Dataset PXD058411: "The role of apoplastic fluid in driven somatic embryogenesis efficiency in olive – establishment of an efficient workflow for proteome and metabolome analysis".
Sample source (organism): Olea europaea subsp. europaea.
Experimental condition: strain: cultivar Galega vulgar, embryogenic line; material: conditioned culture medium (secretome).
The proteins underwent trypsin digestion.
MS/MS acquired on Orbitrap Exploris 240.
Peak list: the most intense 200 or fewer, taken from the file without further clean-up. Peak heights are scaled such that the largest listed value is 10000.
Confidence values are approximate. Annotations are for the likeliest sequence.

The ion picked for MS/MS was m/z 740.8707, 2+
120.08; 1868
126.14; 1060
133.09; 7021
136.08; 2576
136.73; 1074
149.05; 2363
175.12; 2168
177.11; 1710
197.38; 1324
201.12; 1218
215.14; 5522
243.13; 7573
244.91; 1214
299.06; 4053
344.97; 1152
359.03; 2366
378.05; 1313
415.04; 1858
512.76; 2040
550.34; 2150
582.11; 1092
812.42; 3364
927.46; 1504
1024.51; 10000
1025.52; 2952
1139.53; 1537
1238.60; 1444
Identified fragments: 175.12 [y1], 550.34 [y4], 812.42 [y6], 927.46 [y7], 1024.51 [y8], 512.76 [y8 2+], 1139.53 [y9], 1238.60 [y10], 243.13 [b2], 215.14 [a2], 120.08 [imm F], 136.08 [imm Y], 1025.52 [y8 13C]
Top hit: LEVDPDFDYLVR
Confidence: 0.99
Other possibilities: none found
Mods: none | Chemical formula: C68H101N15O22 | Calculated monoisotopic mass: 1479.7246 Da | From protein: Probable receptor kinase At1g30570 (OLEA9_A075468, A0A8S0VDV7) | Location: 310-321 | Precursor neutral mass: 1479.727 Da